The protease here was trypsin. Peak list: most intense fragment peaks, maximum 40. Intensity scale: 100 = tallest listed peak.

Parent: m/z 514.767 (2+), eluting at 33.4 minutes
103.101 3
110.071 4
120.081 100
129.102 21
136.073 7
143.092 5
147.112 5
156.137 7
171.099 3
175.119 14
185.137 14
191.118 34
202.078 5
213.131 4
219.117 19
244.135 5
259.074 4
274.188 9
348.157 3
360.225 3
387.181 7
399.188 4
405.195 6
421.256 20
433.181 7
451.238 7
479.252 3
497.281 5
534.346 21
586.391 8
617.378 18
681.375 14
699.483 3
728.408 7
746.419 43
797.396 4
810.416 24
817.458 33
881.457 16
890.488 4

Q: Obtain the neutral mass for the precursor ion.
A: Result 1027.519 Da; calc: (m/z − 1.00728) × 2.

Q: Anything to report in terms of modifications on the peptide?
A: Yes. Modification(s): oxidation on M4.

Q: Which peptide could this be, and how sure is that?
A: FAEM(ox)IFVR
Confidence in the match: 99%
Competing matches: none

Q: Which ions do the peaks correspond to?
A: 120.081 = immonium F; 175.119 = y(1); 191.118 = a(2); 274.188 = y(2); 348.157 = b(3); 421.256 = y(3); 534.346 = y(4); 617.378 = y(5)-CH4SO; 681.375 = y(5); 746.419 = y(6)-CH4SO; 810.416 = y(6); 817.458 = y(7)-CH4SO; 881.457 = y(7)